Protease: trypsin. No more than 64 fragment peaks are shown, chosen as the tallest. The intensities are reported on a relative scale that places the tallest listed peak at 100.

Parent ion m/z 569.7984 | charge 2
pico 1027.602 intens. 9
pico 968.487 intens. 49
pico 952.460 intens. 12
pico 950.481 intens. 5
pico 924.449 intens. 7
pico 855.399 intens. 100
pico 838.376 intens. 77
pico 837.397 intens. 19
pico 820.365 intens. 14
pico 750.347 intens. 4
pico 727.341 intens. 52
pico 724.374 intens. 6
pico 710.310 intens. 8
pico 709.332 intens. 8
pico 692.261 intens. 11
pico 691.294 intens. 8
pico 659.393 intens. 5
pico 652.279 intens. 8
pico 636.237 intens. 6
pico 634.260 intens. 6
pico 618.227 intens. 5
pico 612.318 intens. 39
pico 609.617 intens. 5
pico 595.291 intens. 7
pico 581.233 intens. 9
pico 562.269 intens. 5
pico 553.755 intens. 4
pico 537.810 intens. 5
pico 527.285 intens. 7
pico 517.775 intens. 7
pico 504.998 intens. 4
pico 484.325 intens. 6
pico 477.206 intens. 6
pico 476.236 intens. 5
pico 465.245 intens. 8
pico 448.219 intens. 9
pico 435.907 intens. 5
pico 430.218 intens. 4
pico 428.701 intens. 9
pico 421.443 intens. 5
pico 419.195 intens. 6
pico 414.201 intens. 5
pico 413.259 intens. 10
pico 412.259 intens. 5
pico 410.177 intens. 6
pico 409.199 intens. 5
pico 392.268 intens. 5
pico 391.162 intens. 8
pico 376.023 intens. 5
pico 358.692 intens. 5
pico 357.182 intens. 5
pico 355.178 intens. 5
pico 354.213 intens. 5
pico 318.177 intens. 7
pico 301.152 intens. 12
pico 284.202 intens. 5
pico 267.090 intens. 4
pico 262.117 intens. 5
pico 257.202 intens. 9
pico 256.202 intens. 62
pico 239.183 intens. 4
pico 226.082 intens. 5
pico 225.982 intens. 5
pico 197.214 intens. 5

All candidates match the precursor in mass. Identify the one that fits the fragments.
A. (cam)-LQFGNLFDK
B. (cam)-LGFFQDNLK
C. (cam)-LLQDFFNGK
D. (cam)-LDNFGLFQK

Answer: C
The counts of b and y ions that match are 1 for A, 1 for B, 9 for C and 1 for D.

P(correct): 90%
Annotation: y3 = 318.177, y4 = 465.245, y5 = 612.318, y6 = 727.341, y7 = 855.399, y8 = 968.487, b2 = 284.202, b3 = 412.259, b4 = 527.285, y3-NH3 = 301.152, y4-NH3 = 448.219, y5-NH3 = 595.291, y6-H2O = 709.332, y6-NH3 = 710.310, y7-H2O = 837.397, y7-NH3 = 838.376, y7-H2O^2 = 419.195, y8-H2O = 950.481, y8-NH3^2 = 476.236, a2 = 256.202, internal FN = 262.117, internal QDF = 391.162